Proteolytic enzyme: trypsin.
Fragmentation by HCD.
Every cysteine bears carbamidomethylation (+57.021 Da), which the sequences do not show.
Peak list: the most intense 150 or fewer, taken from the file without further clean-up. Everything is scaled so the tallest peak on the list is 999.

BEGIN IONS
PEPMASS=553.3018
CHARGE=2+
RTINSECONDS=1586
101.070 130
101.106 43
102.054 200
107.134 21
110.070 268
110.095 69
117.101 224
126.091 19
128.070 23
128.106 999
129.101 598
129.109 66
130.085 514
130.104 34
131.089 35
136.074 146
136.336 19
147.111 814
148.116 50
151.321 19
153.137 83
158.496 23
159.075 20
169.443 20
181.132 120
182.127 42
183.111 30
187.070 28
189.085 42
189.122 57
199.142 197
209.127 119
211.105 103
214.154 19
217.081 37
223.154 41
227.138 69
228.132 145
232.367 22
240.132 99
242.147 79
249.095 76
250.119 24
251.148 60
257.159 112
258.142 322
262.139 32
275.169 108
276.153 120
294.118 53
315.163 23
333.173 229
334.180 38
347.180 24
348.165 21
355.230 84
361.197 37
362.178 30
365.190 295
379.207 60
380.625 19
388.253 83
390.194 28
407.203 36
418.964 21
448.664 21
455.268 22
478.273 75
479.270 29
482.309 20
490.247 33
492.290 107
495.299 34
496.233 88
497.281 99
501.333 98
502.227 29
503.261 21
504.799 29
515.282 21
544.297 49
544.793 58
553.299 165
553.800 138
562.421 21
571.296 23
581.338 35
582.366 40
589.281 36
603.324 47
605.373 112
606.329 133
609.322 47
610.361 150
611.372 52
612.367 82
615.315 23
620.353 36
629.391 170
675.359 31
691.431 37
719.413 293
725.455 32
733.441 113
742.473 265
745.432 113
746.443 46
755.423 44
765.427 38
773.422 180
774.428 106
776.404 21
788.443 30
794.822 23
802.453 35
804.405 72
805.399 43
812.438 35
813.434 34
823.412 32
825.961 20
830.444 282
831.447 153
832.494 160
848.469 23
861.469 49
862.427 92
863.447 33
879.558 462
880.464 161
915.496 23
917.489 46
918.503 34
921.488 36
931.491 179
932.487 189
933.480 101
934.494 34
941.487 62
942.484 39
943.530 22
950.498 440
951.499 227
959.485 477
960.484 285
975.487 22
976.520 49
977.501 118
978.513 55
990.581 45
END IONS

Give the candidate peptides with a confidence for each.
[+42.0106]-LANRLYGEK
Assignment confidence: near certain

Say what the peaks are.
| m/z | ion |
|---|---|
| 128.106 | a1 |
| 147.111 | y1 |
| 129.101 | y1-18 |
| 130.085 | y1-17 |
| 959.485 | b8 |
| 950.498 | y8 |
| 258.142 | y2-18 |
| 960.484 | b8 M+1 |
| 830.444 | b7 |
| 333.173 | y3 |
| 951.499 | y8 M+1 |
| 102.054 | Imm-E |
| 199.142 | a2 |
| 932.487 | y8-18 |
| 773.422 | b6 |
| 931.491 | a8 |
| 553.299 | p^2 |
| 831.447 | b7 M+1 |
| 610.361 | b5 |
| 136.074 | Imm-Y |
| 553.800 | p^2 M+1 |
| 276.153 | y2 |
| 209.127 | b2-18 |
| 745.432 | a6 |
| 774.428 | b6 M+1 |
| 497.281 | b4 |
| 862.427 | y7-17 |
| 496.233 | y4 |
| 227.138 | b2 |
| 129.109 | a1 M+1 |
| 148.116 | y1 M+1 |
| 544.297 | p-18^2 |
| 609.322 | y5 |
| 746.443 | a6 M+1 |
| 101.106 | Imm-K |
| 582.366 | a5 |
| 334.180 | y3 M+1 |
| 765.427 | y6 |
| 131.089 | y1-17 M+1 |
| 812.438 | b7-18 |
| 802.453 | a7 |
| 813.434 | b7-18 M+1 |
| 130.104 | y1-18 M+1 |
| 479.270 | b4-18 |
| 187.070 | internal GE |
| 315.163 | y3-18 |
| 455.268 | internal ANRL |
| 159.075 | internal GE-28 |

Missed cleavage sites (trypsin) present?
1 altogether: after R4.

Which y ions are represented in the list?
y1, y2, y3, y4, y5, y6 and y8.

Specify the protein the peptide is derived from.
Leukocyte elastase inhibitor (SERPINB1, P30740), residues 88 to 96.